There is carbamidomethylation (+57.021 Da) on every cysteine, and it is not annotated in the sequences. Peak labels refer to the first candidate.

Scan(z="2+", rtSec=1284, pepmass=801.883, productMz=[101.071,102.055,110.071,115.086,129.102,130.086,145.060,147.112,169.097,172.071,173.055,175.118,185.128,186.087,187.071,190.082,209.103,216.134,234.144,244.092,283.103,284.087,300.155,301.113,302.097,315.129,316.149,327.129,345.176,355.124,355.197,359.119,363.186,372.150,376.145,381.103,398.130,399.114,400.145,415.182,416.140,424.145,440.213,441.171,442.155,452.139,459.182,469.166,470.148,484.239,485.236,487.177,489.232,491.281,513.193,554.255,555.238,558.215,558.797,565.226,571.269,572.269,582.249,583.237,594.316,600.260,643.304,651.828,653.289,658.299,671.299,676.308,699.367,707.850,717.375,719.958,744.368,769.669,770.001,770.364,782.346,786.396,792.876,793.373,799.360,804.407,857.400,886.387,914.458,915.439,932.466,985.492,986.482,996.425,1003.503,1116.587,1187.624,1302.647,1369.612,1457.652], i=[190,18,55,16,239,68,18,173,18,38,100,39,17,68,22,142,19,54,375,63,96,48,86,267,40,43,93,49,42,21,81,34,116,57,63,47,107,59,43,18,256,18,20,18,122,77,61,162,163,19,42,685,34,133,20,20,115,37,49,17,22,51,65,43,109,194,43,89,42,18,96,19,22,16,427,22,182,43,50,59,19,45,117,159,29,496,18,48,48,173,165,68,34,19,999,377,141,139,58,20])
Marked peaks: 147.112 y1 +K; 234.144 y2 +S; 363.186 y3 +E; 491.281 y4 +K; 717.375 y6 +PE; 804.407 y7 +S; 932.466 y8 +Q; 1003.503 y9 +A; 1116.587 y10 +I; 558.797 y10^2; 1187.624 y11 +A; 594.316 y11^2; 1302.647 y12 +D; 651.828 y12^2; 744.368 y14^2 +GQ; 173.055 b2 +DG; 301.113 b3 +Q; 416.140 b4 +D; 487.177 b5 +A; 600.260 b6 +I; 671.299 b7 +A; 799.360 b8 +Q; 886.387 b9 +S; 1369.612 b13; 129.102 y1-H2O; 130.086 y1-NH3; 216.134 y2-H2O; 345.176 y3-H2O; 699.367 y6-H2O; 786.396 y7-H2O; 914.458 y8-H2O; 915.439 y8-NH3; 985.492 y9-H2O; 986.482 y9-NH3; 283.103 b3-H2O; 284.087 b3-NH3; 398.130 b4-H2O; 399.114 b4-NH3; 469.166 b5-H2O; 470.148 b5-NH3; 582.249 b6-H2O; 583.237 b6-NH3; 653.289 b7-H2O; 676.308 b13-H2O^2; 145.060 a2; 459.182 a5; 572.269 a6; 643.304 a7; 792.876 p-H2O^2; 793.373 p-NH3^2; 185.128 int. AI; 186.087 int. GQ; 187.071 int. DA; 244.092 int. QD; 300.155 int. DAI; 315.129 int. QDA; 355.197 int. PEK; 372.150 int. GQDA; 484.239 int. PEKE; 571.269 int. PEKES; 101.071 Imm-Q; 102.055 Imm-E
Putative IDs:
1) DGQDAIAQSPEKESK (0.99)
Calculated mass: 1601.7533 Da
Explained intensity: 84%
Protein: SAFB-like transcription modulator (SLTM, Q9NWH9)
Protein positions: 281-295
Species: Homo sapiens
Observed mass: 1601.751 Da
Residues the ladder does not order: P10-E11

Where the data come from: The specimen is from Homo sapiens. Conditions of this sample: method: strong cation exchange fractionation; extract: strong cation exchange peptide fraction; fraction: SCX fraction 2. Digestion was done with trypsin. Precursors were fragmented using HCD.